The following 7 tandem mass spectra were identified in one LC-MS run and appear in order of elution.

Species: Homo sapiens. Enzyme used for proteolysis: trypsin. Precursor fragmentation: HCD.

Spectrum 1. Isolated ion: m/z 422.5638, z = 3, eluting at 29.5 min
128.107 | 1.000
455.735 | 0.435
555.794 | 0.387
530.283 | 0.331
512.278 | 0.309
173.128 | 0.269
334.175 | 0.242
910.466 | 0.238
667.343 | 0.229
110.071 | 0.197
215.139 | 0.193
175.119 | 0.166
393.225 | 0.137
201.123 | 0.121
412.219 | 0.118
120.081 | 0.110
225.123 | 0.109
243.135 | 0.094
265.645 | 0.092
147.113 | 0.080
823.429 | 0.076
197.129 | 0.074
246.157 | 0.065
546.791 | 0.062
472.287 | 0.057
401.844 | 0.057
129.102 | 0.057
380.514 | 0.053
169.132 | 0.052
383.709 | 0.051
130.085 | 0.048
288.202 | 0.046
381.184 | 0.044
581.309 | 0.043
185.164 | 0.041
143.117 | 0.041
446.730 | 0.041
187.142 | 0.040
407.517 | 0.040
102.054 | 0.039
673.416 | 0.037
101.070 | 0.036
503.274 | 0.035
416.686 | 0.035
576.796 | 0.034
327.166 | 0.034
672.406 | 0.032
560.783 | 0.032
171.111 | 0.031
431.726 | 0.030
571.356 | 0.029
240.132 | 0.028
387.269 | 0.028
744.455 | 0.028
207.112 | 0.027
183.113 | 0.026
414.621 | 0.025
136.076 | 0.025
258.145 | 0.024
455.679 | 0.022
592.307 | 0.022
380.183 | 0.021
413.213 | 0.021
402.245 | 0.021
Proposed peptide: [Acetyl]-ISLSGVHHFAR
How sure: firm, 99%
Modifications: acetylation on the N-terminus
Cleavages seen: 10 of 10
Marked peaks:
110.071,H immonium
120.081,F immonium
128.107,a1+
173.128,SL-CO internal
175.119,y1+
183.113,SL-H2O internal
201.123,SL internal
215.139,a2+
225.123,b2-H2O+
240.132,LSG-H2O internal
243.135,b2+
246.157,y2+
258.145,LSG internal
265.645,y4++
334.175,y5++
383.709,y6++
393.225,y3+
412.219,y7++
446.730,y8-H2O++
455.735,y8++
503.274,y9-H2O++
512.278,y9++
530.283,y4+
546.791,y10-H2O++
555.794,y10++
667.343,y5+
823.429,y7+
910.466,y8+

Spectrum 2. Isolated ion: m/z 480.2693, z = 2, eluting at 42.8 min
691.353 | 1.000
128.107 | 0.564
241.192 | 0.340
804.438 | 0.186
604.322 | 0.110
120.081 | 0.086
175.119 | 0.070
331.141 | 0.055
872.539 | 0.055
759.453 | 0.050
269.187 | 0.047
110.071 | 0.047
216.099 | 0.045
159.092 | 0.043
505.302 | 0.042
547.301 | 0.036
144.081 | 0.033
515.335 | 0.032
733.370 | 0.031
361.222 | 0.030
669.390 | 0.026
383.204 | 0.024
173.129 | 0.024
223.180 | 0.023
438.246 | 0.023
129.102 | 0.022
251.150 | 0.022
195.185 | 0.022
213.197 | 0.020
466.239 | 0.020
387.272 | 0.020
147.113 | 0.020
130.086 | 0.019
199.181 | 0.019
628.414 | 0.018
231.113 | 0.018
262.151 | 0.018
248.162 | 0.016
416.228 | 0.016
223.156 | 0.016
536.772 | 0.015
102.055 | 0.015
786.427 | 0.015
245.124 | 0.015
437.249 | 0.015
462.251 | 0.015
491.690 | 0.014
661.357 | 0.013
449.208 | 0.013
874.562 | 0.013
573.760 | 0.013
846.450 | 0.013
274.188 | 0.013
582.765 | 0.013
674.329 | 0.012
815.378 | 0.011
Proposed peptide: [Acetyl]-LISGWVSR
How sure: firm, 99%
Modifications: acetylation on the N-terminus
Cleavages seen: 7 of 7
Marked peaks:
128.107,a1+
159.092,W immonium
175.119,y1+
241.192,a2+
245.124,y2-NH3+
262.151,y2+
269.187,b2+
331.141,SGW internal
361.222,y3+
547.301,y4+
604.322,y5+
674.329,y6-NH3+
691.353,y6+
786.427,y7-H2O+
804.438,y7+
Likely interfering peptide: VTNLHLMLQLVR, charge 3, m/z 479.62; its peaks: y2+ 274.188, y3+ 387.272, y4+ 515.335, y5+ 628.414, y6+ 759.453, y7+ 872.539

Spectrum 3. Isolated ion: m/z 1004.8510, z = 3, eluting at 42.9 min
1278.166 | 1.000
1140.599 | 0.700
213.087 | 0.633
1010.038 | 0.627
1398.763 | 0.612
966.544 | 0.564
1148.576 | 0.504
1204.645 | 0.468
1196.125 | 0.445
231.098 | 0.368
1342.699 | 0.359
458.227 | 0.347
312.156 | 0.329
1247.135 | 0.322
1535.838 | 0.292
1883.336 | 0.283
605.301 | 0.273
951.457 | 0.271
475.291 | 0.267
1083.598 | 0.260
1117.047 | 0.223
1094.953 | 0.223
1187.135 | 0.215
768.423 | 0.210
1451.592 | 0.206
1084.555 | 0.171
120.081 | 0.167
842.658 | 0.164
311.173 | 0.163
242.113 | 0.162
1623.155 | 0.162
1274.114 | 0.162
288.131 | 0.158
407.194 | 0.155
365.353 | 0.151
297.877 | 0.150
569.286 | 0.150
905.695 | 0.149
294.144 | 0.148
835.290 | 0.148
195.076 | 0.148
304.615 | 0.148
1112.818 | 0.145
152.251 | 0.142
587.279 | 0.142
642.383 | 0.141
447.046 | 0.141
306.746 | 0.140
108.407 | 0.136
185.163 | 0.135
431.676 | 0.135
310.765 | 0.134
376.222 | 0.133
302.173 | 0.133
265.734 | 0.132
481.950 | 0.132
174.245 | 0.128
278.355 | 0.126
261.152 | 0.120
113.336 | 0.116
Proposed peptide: [Acetyl]-TSVQFQNFSPTVVHPGDLQTQLAVQTK
How sure: good, 90%
Modifications: acetylation on the N-terminus
Cleavages seen: 11 of 26
Marked peaks:
120.081,F immonium
213.087,b2-H2O+
231.098,b2+
302.173,a3+
312.156,b3-H2O+
376.222,y3+
458.227,b4+
475.291,y4+
587.279,b5-H2O+
605.301,b5+
642.383,y6-NH3+
768.423,y14++
966.544,y18++
1010.038,y19++
1083.598,y20++
1140.599,y21++
1196.125,y22-NH3++
1204.645,y22++
1278.166,y23++
1398.763,y13+
1535.838,y14+

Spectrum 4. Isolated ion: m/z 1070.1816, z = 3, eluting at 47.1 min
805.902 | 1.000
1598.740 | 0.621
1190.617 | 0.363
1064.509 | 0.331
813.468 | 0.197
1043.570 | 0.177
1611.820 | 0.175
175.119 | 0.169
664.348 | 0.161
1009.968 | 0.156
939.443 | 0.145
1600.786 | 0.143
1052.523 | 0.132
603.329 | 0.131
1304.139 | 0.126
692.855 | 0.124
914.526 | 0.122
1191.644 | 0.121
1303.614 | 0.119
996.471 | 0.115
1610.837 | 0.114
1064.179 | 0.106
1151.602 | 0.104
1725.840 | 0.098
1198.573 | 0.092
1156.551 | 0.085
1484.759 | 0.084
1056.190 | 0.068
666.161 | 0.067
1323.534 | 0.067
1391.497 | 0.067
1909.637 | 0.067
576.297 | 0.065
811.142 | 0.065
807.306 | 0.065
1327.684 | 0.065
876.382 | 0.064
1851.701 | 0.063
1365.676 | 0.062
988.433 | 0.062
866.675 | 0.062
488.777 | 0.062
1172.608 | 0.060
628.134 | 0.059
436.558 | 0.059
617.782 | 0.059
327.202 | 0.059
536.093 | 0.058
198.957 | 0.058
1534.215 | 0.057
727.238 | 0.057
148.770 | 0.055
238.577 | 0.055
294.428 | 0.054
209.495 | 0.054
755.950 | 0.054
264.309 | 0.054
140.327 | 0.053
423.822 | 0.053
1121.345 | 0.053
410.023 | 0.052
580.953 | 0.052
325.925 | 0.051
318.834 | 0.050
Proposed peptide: [Acetyl]-RFSFSGNTLVSSSADPEGHFETPIWIER
How sure: good, 90%
Modifications: acetylation on the N-terminus
Cleavages seen: 13 of 27
Marked peaks:
175.119,y1+
576.297,b10++
603.329,y4+
664.348,y10++
692.855,y11++
805.902,y13++
813.468,y6+
914.526,y7+
939.443,b8+
1009.968,b19++
1043.570,y8+
1052.523,b9+
1064.179,precursor-H2O+++
1064.509,precursor-NH3+++
1151.602,b10+
1172.608,y9-H2O+
1190.617,y9+
1198.573,b22++
1303.614,b24++
1327.684,y10+
1598.740,b15+
1610.837,y13+
1725.840,y14+

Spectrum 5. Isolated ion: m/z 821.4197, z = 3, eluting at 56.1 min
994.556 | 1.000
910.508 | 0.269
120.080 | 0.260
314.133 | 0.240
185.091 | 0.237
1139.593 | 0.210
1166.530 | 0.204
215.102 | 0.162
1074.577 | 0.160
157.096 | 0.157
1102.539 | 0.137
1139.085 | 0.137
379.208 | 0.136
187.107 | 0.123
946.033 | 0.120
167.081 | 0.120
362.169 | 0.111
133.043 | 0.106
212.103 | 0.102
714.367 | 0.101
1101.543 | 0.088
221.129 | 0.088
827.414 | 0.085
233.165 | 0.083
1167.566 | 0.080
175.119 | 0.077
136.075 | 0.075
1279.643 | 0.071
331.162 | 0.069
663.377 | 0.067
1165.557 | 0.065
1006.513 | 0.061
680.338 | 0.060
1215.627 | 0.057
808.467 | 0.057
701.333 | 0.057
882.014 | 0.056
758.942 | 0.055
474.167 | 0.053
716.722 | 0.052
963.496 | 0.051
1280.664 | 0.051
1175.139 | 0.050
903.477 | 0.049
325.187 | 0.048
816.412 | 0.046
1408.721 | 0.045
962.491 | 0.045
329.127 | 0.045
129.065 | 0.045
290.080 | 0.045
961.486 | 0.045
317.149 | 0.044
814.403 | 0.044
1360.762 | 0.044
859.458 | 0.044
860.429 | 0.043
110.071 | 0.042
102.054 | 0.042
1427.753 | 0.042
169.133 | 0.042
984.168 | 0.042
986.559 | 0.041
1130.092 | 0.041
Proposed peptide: [Carbamyl]-AAEC[Carbamidomethyl]PAGFVRPPLIIFSVDGFR
How sure: good, 90%
Modifications: carbamylation on the N-terminus and carbamidomethylation on C4
Cleavages seen: 13 of 21
Marked peaks:
102.054,E immonium
120.080,F immonium
133.043,C(cam) immonium
175.119,y1+
329.127,C[Carbamidomethyl]PA internal
379.208,y3+
680.338,y6+
716.722,y19+++
758.942,y13++
808.467,y14++
827.414,y7+
882.014,y15++
910.508,y16++
946.033,y17++
994.556,y18++
1074.577,y19++
1130.092,y20-H2O++
1139.085,y20++
1139.593,y20++ isotope
1360.762,y12+

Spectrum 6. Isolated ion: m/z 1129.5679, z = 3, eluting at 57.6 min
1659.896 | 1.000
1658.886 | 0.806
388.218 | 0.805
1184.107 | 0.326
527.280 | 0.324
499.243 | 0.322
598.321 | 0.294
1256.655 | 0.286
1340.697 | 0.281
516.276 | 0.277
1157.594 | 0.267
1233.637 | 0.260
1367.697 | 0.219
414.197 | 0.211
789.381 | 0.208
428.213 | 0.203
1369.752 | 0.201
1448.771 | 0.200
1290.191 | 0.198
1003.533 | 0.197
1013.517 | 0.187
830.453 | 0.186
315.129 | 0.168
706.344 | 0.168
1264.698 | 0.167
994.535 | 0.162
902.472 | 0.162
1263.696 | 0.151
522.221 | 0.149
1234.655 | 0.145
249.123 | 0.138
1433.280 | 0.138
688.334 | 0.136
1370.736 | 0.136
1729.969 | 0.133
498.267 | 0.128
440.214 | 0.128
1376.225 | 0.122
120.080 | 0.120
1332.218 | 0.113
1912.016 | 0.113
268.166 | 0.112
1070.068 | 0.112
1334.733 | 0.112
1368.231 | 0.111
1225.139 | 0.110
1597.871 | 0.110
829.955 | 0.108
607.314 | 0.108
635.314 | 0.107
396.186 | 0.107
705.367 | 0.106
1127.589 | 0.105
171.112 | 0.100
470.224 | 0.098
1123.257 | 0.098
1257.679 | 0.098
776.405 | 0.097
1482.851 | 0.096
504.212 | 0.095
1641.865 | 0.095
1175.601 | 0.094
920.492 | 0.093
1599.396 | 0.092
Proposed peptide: FTGSELATLVNNLNDAQDIIVYHELVQPSGK isolated at M+1
How sure: good, 90%
Modifications: none
Cleavages seen: 18 of 30
Marked peaks:
120.080,F immonium
249.123,b2+
315.129,DAQ internal
388.218,y4+
414.197,LNDA internal
428.213,AQDI internal
498.267,y5-H2O+
499.243,y5-NH3+
504.212,b5-H2O+
516.276,y5+
522.221,b5+
598.321,y6-NH3+
607.314,a6+
635.314,b6+
688.334,b7-H2O+
706.344,b7+
789.381,b8-H2O+
902.472,b9-H2O+
994.535,y9+
1013.517,y18++
1070.068,y19++
1123.257,precursor-H2O+++
1157.594,y10+
1175.601,y21-NH3++
1184.107,y21++
1225.139,y22-NH3++
1233.637,y22++
1256.655,y11+
1290.191,y23++
1340.697,y24++
1367.697,y25-NH3++
1369.752,y12+
1376.225,y25++
1482.851,y13+
1597.871,y14+
1912.016,y17+

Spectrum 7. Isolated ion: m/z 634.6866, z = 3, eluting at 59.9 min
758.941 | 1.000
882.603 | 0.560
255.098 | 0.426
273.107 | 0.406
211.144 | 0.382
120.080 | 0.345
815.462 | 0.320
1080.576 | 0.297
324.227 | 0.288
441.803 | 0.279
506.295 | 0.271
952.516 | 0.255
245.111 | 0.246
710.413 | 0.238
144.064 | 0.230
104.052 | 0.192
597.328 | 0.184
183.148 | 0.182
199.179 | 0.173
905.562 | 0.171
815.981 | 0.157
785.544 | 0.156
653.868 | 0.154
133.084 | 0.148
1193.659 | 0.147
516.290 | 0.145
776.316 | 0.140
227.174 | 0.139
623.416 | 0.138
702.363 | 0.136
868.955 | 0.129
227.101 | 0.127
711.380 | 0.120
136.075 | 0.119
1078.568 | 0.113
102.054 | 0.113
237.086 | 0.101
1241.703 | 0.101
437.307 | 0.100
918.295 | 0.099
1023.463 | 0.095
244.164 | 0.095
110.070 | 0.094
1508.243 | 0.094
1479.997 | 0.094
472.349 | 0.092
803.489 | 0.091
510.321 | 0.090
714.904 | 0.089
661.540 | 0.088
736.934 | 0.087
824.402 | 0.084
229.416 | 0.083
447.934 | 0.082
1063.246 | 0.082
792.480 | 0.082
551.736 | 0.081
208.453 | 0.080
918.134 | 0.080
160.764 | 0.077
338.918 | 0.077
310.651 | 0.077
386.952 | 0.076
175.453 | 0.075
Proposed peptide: [Acetyl]-ETLPLLLQHLWQVNR
How sure: good, 90%
Modifications: acetylation on the N-terminus
Cleavages seen: 10 of 14
Marked peaks:
102.054,E immonium
110.070,H immonium
144.064,a1+
245.111,a2+
255.098,b2-H2O+
273.107,b2+
324.227,LPL internal
506.295,y12+++
516.290,y4+
597.328,y9++
653.868,y10++
702.363,y5+
710.413,y11++
758.941,y12++
815.462,y6+
952.516,y7+
1080.576,y8+
1193.659,y9+